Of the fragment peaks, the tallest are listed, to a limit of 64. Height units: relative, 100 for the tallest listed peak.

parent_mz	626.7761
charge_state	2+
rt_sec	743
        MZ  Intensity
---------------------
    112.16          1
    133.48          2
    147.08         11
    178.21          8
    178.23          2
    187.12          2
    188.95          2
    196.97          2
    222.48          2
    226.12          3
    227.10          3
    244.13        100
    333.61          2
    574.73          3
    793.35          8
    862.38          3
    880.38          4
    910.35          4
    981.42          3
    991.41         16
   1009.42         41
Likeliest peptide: VPGEHSDASEPQ (fairly confident)
Mods: none
Molecular formula: C51H77N15O22
Calculated mass: 1251.5368 Da
Precursor neutral mass: 1251.538 Da
Termini: one end was not made by the enzyme
Residues whose order the peaks leave open: V1-A8
Peak identities: 244.13 = y2, 1009.42 = b10, 991.41 = b10-H2O, 147.08 = y1, 793.35 = b8, 880.38 = b9, 227.10 = y2-NH3, 981.42 = a10, 226.12 = y2-H2O

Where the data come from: Experimental condition: run type: standard; material: synthetic tryptic peptide pool. Instrument: Orbitrap Fusion ETD (fragmentation by HCD). Sample: chemically synthesised peptides.